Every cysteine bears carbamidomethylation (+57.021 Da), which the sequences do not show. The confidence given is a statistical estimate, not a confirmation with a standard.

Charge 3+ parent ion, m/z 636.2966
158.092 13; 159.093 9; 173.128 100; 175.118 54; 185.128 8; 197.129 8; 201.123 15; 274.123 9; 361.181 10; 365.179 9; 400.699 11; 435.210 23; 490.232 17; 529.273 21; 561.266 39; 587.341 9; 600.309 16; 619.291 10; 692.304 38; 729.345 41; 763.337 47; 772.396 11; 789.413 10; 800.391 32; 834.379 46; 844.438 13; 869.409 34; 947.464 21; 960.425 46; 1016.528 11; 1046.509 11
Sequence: RVTGDAEACLAAMAEADR
Conf.: 0.99
Modified residues: only the fixed ones; Theoretical neutral mass: 1905.8673 Da; Mass error: +0.4 ppm; Matched intensity: 81%; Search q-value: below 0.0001; Order not fixed by the main ion series: R1-D5, A16-D17
Peak identities: 173.13 internal VT-CO, 175.12 y1, 763.34 y7, 834.38 y8, 960.43 b9, 729.35 b7, 561.27 y5, 692.30 y6, 800.39 b8, 529.27 b5, 947.46 y9, 490.23 y4, 600.31 b6, 201.12 internal VT, 158.09 y1-NH3, 772.40 a8, 400.70 b8 2+, 361.18 y3, 274.12 internal CL, 365.18 b7 2+, 185.13 internal LA

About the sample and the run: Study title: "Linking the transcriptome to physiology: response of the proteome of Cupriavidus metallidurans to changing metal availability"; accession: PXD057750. Biological source: Cupriavidus metallidurans CH34. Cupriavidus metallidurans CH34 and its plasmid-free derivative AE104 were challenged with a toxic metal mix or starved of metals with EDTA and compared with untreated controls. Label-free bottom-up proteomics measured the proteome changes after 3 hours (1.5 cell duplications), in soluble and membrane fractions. Conditions of this sample: medium: Tris-buffered mineral salt medium with sodium gluconate. Enzyme used for proteolysis: trypsin. MS instrument: Orbitrap Exploris 480 | fragmentation: HCD.